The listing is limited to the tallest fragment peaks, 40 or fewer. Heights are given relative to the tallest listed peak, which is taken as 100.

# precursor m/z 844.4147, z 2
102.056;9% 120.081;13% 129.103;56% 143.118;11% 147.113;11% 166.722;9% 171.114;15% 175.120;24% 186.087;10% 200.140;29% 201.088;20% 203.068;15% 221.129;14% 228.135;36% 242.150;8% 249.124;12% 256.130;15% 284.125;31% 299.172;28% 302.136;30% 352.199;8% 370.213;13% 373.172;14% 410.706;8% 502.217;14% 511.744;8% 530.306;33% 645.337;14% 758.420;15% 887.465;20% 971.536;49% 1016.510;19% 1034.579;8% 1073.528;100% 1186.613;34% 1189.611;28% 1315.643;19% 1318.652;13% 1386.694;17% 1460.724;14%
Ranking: {"DSVAELGEQ(+0.98)IDNLQR": "firm, 99%"}
Modified residues: deamidation on Q9; Chemical formula: C69H114N20O29; Precursor error: +5.2 ppm; Order not fixed by the main ion series: D1-S2, N12-Q14
Marked peaks: 102.056 = immonium E; 143.118 = int. VA-28; 171.114 = int. VA; 175.120 = y1; 200.140 = int. NL-28; 201.088 = int. AE; 203.068 = b2; 228.135 = int. NL; 242.150 = int. LQ; 284.125 = b3-18; 302.136 = b3; 373.172 = b4; 502.217 = b5; 530.306 = y4; 645.337 = y5; 758.420 = y6; 887.465 = y7; 1016.510 = y8; 1073.528 = y9; 1186.613 = y10; 1386.694 = y12

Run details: The sample was prepared from Homo sapiens. Sample conditions: clinical group: histologically normal; time: adult; material: heart; extract: basic reversed-phase peptide fractionation; method: basic reversed-phase fractionation, LTQ Orbitrap Velos; fraction: 22. Method used for fragmentation: HCD.